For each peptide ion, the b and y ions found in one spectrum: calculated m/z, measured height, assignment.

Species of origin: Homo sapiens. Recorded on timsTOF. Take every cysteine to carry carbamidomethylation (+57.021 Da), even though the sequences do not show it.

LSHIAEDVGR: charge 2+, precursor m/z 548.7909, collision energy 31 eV
331.209,34.8% "y3+"
338.182,31.2% "b3+"
446.236,13.8% "y4+"
451.266,38.9% "b4+"
522.303,13.8% "b5+"
575.278,24.9% "y5+"
646.315,100.0% "y6+"
759.400,60.2% "y7+"
766.373,11.8% "b7+"
865.441,8.8% "b8+"
896.458,16.3% "y8+"
922.463,5.5% "b9+"
983.490,8.9% "y9+"

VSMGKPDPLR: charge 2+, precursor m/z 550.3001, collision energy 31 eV
288.203,8.0% "y2+"
318.148,17.3% "b3+"
385.256,72.8% "y3+"
503.265,15.8% "b5+"
597.336,100.0% "y5+"
600.317,20.7% "b6+"
715.344,41.8% "b7+"
725.430,13.9% "y6+"
782.452,9.0% "y7+"
812.397,9.5% "b8+"
913.492,13.4% "y8+"
1000.524,5.6% "y9+"

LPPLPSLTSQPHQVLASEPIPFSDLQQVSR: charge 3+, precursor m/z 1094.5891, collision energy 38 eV
308.197,65.7% "b3+"
421.281,76.9% "b4+"
518.334,49.2% "b5+"
698.883,19.4% "b13++"
718.450,64.2% "b7+"
748.417,67.2% "b14++"
804.959,76.9% "b15++"
840.478,53.0% "b16++"
883.994,57.5% "b17++"
932.480,40.3% "y8+"
948.515,94.0% "b18++"
1053.583,72.4% "b20++"
1079.548,97.0% "y9+"
1124.590,30.6% "y20++"
1176.601,44.8% "y10+"
1386.738,23.9% "y12+"
1397.245,56.7% "b26++"
1431.243,24.6% "y26++"
1461.274,49.2% "b27++"
1536.312,100.0% "y28++"
1602.812,67.2% "y14+"

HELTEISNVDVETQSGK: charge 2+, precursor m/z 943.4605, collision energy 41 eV
267.109,100.0% "b2+"
520.273,71.5% "y5+"
610.283,29.9% "b5+"
649.315,45.1% "y6+"
723.367,45.1% "b6+"
748.384,58.3% "y7+"
810.399,53.5% "b7+"
863.411,38.2% "y8+"
924.442,46.5% "b8+"
962.479,24.3% "y9+"
1023.511,49.3% "b9+"
1163.554,58.3% "y11+"
1237.606,31.9% "b11+"
1276.638,29.2% "y12+"
1682.787,15.3% "b15+"

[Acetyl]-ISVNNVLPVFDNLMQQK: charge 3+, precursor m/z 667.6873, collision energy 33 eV
403.230,73.8% "y3+"
456.245,61.7% "b4+"
534.270,33.5% "y4+"
570.288,100.0% "b5+"
610.311,100.0% "y10++"
647.354,61.1% "y5+"
666.853,61.7% "y11++"
669.357,61.1% "b6+"
761.397,56.4% "y6+"
782.441,54.4% "b7+"
876.424,61.7% "y7+"
978.562,65.8% "b9+"
1023.493,59.1% "y8+"
1219.614,32.9% "y10+"
1545.809,22.2% "y13+"

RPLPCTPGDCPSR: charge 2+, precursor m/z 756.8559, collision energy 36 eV
519.234,60.8% "y4+"
725.376,100.0% "b6+"
879.451,65.7% "b8+"
994.477,88.2% "b9+"
1146.467,28.4% "y10+"
1356.604,45.1% "y12+"

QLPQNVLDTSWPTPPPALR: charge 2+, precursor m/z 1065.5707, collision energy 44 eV
288.203,56.8% "y2+"
456.293,66.9% "y4+"
553.346,55.1% "y5+"
650.398,61.0% "y6+"
680.373,65.2% "b6+"
751.446,61.0% "y7+"
793.457,60.2% "b7+"
848.499,63.6% "y8+"
1009.531,62.7% "b9+"
1034.578,45.8% "y9+"
1121.610,54.2% "y10+"
1222.658,28.0% "y11+"
1282.643,100.0% "b11+"
1337.685,59.3% "y12+"
1450.769,54.2% "y13+"
1480.743,44.1% "b13+"

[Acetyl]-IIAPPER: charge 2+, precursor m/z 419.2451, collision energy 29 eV
269.186,11.4% "b2+"
304.162,9.3% "y2+"
401.214,15.5% "y3+"
437.276,9.4% "b4+"
498.267,94.7% "y4+"
569.304,100.0% "y5+"
682.388,64.1% "y6+"

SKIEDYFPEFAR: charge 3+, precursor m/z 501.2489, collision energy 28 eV
310.164,19.4% "y5++"
329.218,19.1% "b3+"
393.224,20.8% "y3+"
458.261,6.9% "b4+"
522.267,26.8% "y4+"
573.288,14.4% "b5+"
619.320,100.0% "y5+"
643.806,17.2% "y10++"
736.351,28.2% "b6+"
766.388,15.3% "y6+"
883.420,11.7% "b7+"
929.452,6.0% "y7+"
1044.479,9.3% "y8+"

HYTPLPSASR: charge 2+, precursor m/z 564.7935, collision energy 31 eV
301.130,81.5% "b2+"
402.177,50.4% "b3+"
499.230,45.9% "b4+"
517.273,24.6% "y5+"
612.314,17.2% "b5+"
630.357,22.5% "y6+"
727.410,100.0% "y7+"
796.399,23.8% "b7+"
828.457,66.8% "y8+"
954.468,17.2% "b9+"
991.521,54.5% "y9+"

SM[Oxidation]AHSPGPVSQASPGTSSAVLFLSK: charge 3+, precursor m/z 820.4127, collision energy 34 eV
347.229,57.0% "y3+"
440.703,71.9% "b9++"
484.219,22.7% "b10++"
494.297,39.7% "y4+"
530.203,62.0% "b5+"
548.248,94.6% "b11++"
583.767,88.4% "b12++"
603.840,98.8% "y12++"
607.381,32.6% "y5+"
627.283,87.6% "b13++"
647.356,100.0% "y13++"
675.809,74.4% "b14++"
684.277,36.8% "b7+"
704.320,47.1% "b15++"
706.450,46.7% "y6+"
754.844,53.7% "b16++"
777.487,27.3% "y7+"
781.330,22.3% "b8+"
790.420,43.8% "y16++"
841.876,23.1% "b18++"
864.519,59.5% "y8+"
877.394,32.2% "b19++"
880.398,29.8% "b9+"
888.481,40.5% "y18++"
926.928,26.0% "b20++"
951.551,44.2% "y9+"
965.518,32.2% "y20++"
967.430,39.3% "b10+"
1052.599,32.6% "y10+"
1077.563,46.7% "y22++"
1095.489,42.1% "b11+"
1109.620,40.9% "y11+"
1113.082,36.4% "y23++"
1113.547,44.2% "b23++"
1166.526,30.6% "b12+"
1206.673,27.7% "y12+"
1253.558,30.6% "b13+"
1293.705,37.2% "y13+"
1364.742,23.1% "y14+"
1407.632,21.5% "b15+"
1579.833,15.3% "y16+"

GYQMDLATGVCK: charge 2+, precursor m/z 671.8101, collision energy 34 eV
221.092,50.6% "b2+"
307.143,66.9% "y2+"
349.151,29.8% "b3+"
406.212,60.0% "y3+"
463.233,100.0% "y4+"
564.281,84.9% "y5+"
595.218,19.6% "b5+"
635.318,30.6% "y6+"
708.302,14.3% "b6+"
748.402,21.6% "y7+"
779.339,30.6% "b7+"
863.429,30.6% "y8+"
994.470,35.1% "y9+"
1122.528,17.1% "y10+"

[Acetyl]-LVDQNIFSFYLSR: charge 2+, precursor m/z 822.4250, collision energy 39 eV
255.170,20.8% "b2+"
262.151,31.3% "y2+"
370.197,31.9% "b3+"
375.235,30.7% "y3+"
498.256,68.1% "b4+"
538.298,47.1% "y4+"
612.299,10.2% "b5+"
685.367,75.4% "y5+"
725.383,45.9% "b6+"
772.399,92.1% "y6+"
872.451,14.6% "b7+"
919.467,100.0% "y7+"
959.483,13.2% "b8+"
1032.551,24.0% "y8+"
1146.594,70.8% "y9+"
1269.615,17.8% "b10+"
1274.653,12.0% "y10+"
1382.699,13.7% "b11+"
1389.680,42.7% "y11+"
1488.748,19.0% "y12+"

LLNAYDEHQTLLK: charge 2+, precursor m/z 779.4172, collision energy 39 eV
260.197,33.3% "y2+"
341.218,45.0% "b3+"
373.281,45.6% "y3+"
412.255,100.0% "b4+"
474.329,17.2% "y4+"
575.319,18.9% "b5+"
602.387,56.1% "y5+"
690.346,30.0% "b6+"
739.446,26.7% "y6+"
868.489,21.1% "y7+"
956.447,18.3% "b8+"
983.516,39.5% "y8+"
1084.506,30.0% "b9+"
1146.579,40.0% "y9+"
1185.553,40.6% "b10+"
1217.616,28.9% "y10+"
1298.638,38.3% "b11+"
1331.659,17.8% "y11+"